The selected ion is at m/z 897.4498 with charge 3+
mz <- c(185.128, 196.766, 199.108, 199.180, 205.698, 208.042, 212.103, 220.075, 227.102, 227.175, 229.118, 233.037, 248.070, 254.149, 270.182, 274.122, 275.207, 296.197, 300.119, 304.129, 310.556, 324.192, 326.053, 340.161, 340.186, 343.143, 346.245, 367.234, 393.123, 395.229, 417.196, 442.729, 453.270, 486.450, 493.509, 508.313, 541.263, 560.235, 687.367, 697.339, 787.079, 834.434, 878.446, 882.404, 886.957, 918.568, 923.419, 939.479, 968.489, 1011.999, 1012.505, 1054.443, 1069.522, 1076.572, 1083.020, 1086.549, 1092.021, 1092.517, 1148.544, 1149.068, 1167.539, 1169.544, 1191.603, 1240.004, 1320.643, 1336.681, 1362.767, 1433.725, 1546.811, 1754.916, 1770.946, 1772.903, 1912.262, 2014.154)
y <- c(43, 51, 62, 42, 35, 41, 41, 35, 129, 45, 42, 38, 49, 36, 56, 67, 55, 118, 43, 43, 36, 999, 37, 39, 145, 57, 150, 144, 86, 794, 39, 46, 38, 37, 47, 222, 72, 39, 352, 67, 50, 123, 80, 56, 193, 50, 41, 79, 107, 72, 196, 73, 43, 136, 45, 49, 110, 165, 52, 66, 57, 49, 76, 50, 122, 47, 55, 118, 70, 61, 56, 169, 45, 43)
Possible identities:
  (pyro)-QVLALC(cam)SYPELLEDNKFPEDAKK 99%
Mods: cyclisation to pyroglutamate on the N-terminus and carbamidomethylation on C6 | Formula: C121H188N28O39S | Neutral mass: 2689.328 Da
Fragment assignments: 275.207 y2 +KK | 346.245 y3 +A | 687.367 y6 +PED | 834.434 y7 +F | 1076.572 y9 +NK | 1191.603 y10 +D | 1320.643 y11 +E | 1433.725 y12 +L | 1546.811 y13 +L | 1772.903 y15 +PE | 886.957 y15^2 | 968.489 y16^2 +Y | 1011.999 y17^2 +S | 1092.021 y18^2 +C(cam) | 324.192 b3 +(pyro)-QVL | 395.229 b4 +A | 508.313 b5 +L | 878.446 y15-NH3^2 | 1083.020 y18-H2O^2 | 296.197 a3 | 367.234 a4 | 185.128 int LA | 199.108 int PE-CO | 199.180 int LL-CO | 220.075 int C(cam)S-CO | 227.102 int PE | 227.175 int LL | 248.070 int C(cam)S | 274.122 int LC(cam) | 340.186 int PEL | 453.270 int PELL | 541.263 int PEDAK | 697.339 int PELLED | 1092.517 y18^2 iso1

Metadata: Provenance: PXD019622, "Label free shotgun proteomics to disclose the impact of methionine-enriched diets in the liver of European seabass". The sample comes from Dicentrarchus labrax. Experimental condition: material: liver; time: 85 days of feeding. Cleaved with trypsin. The mass spectrometer used for acquisition was Q Exactive.